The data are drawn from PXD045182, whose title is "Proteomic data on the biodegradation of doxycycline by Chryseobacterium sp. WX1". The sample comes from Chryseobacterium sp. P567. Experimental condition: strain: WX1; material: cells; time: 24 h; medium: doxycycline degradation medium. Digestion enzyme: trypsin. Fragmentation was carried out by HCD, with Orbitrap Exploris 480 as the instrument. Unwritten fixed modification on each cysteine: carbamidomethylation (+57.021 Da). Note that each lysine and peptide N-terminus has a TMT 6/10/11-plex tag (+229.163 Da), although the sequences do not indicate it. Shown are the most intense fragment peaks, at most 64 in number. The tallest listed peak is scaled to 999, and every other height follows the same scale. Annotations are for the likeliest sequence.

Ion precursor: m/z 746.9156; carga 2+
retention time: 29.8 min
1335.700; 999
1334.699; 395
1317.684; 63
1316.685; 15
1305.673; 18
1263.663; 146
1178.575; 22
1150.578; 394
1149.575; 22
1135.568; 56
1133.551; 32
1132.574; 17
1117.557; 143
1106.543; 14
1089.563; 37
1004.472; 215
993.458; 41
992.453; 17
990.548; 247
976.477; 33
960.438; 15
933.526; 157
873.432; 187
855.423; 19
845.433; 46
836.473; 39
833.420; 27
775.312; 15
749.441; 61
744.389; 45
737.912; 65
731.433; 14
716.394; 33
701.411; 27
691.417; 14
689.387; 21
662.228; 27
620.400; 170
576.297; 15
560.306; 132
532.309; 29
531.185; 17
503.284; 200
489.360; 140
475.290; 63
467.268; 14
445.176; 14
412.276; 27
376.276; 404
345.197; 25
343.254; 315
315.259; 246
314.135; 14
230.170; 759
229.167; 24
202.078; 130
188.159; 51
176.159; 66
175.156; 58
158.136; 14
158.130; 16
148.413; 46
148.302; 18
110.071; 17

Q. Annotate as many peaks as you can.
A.
y1 376.28
y2 489.36
y3 620.40
y4 749.44
y5 836.47
y6 933.53
y6^2 467.27
y7 990.55
y8 1150.58
b1 343.25
b2 503.28
b3 560.31
b5 744.39
b6 873.43
b7 1004.47
b8 1117.56
y4-H2O 731.43
y8-H2O 1132.57
y8-NH3 1133.55
b6-H2O 855.42
a1 315.26
a2 475.29
a3 532.31
a5 716.39
a6 845.43
a7 976.48
a8 1089.56
precursor-H2O^2 737.91
internal PSE 314.14
internal PSEM 445.18
cleaved tag 230.17

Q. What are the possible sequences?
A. ICGPSEMIK [firm, 99%]

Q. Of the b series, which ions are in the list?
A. b1, b2, b3, b5, b6, b7 and b8.

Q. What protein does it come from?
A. Phenylacetate-CoA oxygenase (EG352_17945, A0AAD0YXW2, Chryseobacterium indologenes), residues 218 to 226; number of other genes with the same peptide: 4.

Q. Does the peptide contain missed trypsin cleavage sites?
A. Zero missed sites.